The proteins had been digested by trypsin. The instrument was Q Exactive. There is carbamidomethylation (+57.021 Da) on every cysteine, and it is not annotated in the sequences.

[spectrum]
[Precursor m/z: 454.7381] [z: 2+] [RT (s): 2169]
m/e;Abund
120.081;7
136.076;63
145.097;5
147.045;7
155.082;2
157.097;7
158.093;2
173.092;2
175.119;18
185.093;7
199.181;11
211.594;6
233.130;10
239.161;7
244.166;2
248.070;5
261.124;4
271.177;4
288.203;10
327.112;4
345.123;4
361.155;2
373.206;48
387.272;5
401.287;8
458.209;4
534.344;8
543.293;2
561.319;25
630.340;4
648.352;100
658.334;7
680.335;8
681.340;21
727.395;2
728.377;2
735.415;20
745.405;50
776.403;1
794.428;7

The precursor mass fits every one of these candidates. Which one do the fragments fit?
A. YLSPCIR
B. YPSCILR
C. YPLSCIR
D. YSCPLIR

Which one? B, YPSCILR. How many b and y ions does each candidate match? 4 for A, 8 for B, 6 for C and 5 for D.

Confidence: confident
Labelled peaks:
Imm-Y	136.076
internal PS-28	157.097
y1-17	158.093
y1	175.119
internal PS	185.093
a2	233.130
internal SC	248.070
b2	261.124
y2-17	271.177
y2	288.203
internal PSC-18	327.112
internal PSC	345.123
internal SCI	361.155
y6^2	373.206
y3	401.287
internal PSCI	458.209
y4	561.319
y5-18	630.340
y5	648.352
y6-18	727.395
y6-17	728.377
y6	745.405